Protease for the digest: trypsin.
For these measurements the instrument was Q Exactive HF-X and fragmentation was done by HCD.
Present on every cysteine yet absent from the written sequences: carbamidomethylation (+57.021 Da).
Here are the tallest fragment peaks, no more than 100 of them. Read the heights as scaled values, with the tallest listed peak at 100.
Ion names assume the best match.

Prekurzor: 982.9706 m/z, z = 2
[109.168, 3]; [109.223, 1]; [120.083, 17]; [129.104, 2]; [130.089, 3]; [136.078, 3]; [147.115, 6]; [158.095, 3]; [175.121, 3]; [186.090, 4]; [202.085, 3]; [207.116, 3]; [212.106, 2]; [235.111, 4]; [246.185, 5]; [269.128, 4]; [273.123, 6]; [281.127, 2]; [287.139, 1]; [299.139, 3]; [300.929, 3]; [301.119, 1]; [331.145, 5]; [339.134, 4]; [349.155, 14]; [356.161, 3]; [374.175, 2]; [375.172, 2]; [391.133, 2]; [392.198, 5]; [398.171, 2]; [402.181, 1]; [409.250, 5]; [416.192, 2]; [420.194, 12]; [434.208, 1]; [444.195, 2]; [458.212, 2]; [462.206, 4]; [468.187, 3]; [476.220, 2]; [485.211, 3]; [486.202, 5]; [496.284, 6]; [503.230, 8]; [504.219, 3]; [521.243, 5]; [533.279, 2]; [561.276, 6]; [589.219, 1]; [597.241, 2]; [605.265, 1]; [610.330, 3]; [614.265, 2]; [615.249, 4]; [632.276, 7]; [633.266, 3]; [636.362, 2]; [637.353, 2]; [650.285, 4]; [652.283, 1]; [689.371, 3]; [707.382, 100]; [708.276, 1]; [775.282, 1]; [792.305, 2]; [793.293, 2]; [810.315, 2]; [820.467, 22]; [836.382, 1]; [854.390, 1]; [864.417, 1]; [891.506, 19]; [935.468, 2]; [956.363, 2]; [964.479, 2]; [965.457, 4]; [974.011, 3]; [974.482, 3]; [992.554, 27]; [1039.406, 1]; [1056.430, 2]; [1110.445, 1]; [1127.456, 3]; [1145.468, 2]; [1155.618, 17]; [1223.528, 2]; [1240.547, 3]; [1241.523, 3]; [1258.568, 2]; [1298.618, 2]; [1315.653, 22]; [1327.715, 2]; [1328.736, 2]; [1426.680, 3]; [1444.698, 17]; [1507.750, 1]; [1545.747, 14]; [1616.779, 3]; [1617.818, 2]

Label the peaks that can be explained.
y1 +K = 147.115, y2 +V = 246.185, y3 +Y = 409.250, y4 +S = 496.284, y5 +N = 610.330, y6 +P = 707.382, y7 +L = 820.467, y8 +A = 891.506, y9 +T = 992.554, y10 +Y = 1155.618, y11 +C = 1315.653, y12 +E = 1444.698, y13 +T = 1545.747, y14 +A = 1616.779, b2 +FS = 235.111, b3 +N = 349.155, b4 +A = 420.194, b5 +T = 521.243, b6 +E = 650.285, b7 +C = 810.315, b10 +YTA = 1145.468, b11 +L = 1258.568, y1-H2O = 129.104, y1-NH3 = 130.089, y6-H2O = 689.371, y11-NH3 = 1298.618, y12-H2O = 1426.680, b3-H2O = 331.145, b4-H2O = 402.181, b5-H2O = 503.230, b5-NH3 = 504.219, b6-H2O = 632.276, b6-NH3 = 633.266, b7-H2O = 792.305, b7-NH3 = 793.293, b8-NH3 = 956.363, b9-H2O = 1056.430, b10-H2O = 1127.456, b11-H2O = 1240.547, b11-NH3 = 1241.523, a2 = 207.116, a4 = 392.198, internal NA-CO = 158.095, internal NA = 186.090, internal SN = 202.085, internal PN = 212.106, internal NAT-H2O = 269.128, internal SNA = 273.123, internal PNS-H2O = 281.127, internal NAT = 287.139, internal PNS = 299.139, internal SNAT = 374.175, internal TEC = 391.133, internal PNSY = 462.206, internal PNSYV = 561.276, imm. F = 120.083, imm. Y = 136.078

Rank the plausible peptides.
FSNATECYTALPNSYVK
How sure: 99%
Competing matches: -

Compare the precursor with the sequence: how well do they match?
Calc. m/z 982.9566, error +14.3 ppm.

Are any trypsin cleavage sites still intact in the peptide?
It has none.

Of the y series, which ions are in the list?
y1, y2, y3, y4, y5, y6, y7, y8, y9, y10, y11, y12, y13 and y14.